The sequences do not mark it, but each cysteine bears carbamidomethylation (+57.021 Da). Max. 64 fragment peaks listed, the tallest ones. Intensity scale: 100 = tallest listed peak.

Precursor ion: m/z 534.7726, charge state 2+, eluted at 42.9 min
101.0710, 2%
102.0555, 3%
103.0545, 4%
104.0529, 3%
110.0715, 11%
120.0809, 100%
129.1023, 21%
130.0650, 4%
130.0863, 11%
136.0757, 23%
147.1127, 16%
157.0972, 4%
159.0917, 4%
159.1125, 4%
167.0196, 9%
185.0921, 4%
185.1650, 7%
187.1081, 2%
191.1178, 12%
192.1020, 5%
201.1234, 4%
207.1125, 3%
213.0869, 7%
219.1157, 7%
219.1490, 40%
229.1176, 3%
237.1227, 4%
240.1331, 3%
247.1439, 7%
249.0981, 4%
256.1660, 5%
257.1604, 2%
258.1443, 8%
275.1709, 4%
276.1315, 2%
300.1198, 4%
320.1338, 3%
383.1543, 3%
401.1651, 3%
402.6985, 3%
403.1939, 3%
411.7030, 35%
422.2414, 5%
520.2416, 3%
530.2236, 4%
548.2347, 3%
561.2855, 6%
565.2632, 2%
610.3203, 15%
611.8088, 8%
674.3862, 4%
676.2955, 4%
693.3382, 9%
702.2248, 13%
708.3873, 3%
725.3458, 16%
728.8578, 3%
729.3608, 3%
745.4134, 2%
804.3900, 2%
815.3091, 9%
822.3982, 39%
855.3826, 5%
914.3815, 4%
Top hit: VFPDSTFQK - 99%
Calculated mass: 1067.5288 Da
Mass error: +1.8 ppm
Protein: Enoyl-CoA delta isomerase 2 (ECI2, O75521)
Location: 320-328
Protein's organism: Homo sapiens
Residues whose order the peaks leave open: V1-F2, S5-T6
Assigned peaks: Imm-Q at 101.07, Imm-F at 120.08, y1-H2O at 129.10, y1-NH3 at 130.09, y1 at 147.11, int. PD-CO at 185.09, int. PD at 213.09, a2 at 219.15, b2 at 247.14, y2-H2O at 257.16, y2-NH3 at 258.14, y2 at 275.17, int. FQ at 276.13, int. PDS at 300.12, int. PDST at 401.17, y7-H2O 2+ at 402.70, y7-NH3 2+ at 403.19, y7 2+ at 411.70, y3 at 422.24, int. PDSTF at 548.23, y5 at 610.32, int. PDSTFQ at 676.30, y6 at 725.35, y7-H2O at 804.39, y7 at 822.40

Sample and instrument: Species sampled: Homo sapiens. Conditions of this sample: method: Q Exactive, LC-MS/MS. These are HCD spectra.